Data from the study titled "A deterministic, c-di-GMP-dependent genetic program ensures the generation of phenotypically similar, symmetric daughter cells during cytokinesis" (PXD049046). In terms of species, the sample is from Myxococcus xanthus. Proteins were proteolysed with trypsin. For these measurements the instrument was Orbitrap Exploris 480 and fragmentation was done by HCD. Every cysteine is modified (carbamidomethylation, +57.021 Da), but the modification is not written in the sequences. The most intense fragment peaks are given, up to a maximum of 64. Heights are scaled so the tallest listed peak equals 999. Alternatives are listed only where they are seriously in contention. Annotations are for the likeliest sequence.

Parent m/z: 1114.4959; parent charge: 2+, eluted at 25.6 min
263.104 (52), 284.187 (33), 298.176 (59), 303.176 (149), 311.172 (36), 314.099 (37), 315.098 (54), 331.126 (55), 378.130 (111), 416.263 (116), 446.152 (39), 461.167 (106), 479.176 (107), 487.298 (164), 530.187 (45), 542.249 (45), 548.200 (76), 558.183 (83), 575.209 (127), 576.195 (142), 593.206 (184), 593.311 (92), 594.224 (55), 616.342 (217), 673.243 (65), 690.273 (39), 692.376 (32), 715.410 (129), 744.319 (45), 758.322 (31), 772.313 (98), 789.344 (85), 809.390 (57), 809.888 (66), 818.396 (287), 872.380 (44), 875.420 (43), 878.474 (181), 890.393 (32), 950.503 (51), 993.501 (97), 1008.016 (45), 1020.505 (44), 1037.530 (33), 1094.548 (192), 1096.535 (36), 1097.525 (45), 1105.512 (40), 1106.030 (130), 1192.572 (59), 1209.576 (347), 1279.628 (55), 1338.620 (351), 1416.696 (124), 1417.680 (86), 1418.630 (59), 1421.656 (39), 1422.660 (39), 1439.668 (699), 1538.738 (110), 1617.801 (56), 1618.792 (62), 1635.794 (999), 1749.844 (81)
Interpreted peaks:
263.104: b2+
298.176: PVT internal
303.176: y2+
311.172: NPV internal
331.126: DTN internal
378.130: b3+
416.263: y3+
446.152: DDTN internal
461.167: b4-H2O+
479.176: b4+
487.298: y4+
542.249: PVTED internal
575.209: b5-H2O+
576.195: b5-NH3+
616.342: y5+
673.243: b6-NH3+
690.273: b6+
715.410: y6+
772.313: b7-NH3+
789.344: b7+
809.390: y14-H2O++
809.888: y14-NH3++
818.396: y14++
872.380: b8-H2O+
875.420: y15++
878.474: y7+
890.393: b8+
993.501: y8+
1094.548: y9+
1209.576: y10+
1338.620: y11+
1421.656: y12-H2O+
1422.660: y12-H2O+ isotope
1439.668: y12+
1538.738: y13+
1635.794: y14+
1749.844: y15+
Best candidate: FDDTNPVTEDTDYVEAIQR [90%]
PTMs: none
Elemental formula: C95H142N24O38
Monoisotopic mass: 2226.9917 Da
Matched intensity: 77%
Bonds covered: 16 of 18
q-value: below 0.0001
Species: Myxococcus xanthus
Observed mass: 2226.977 Da
Order not fixed by the main ion series: F1-D2, Q18-R19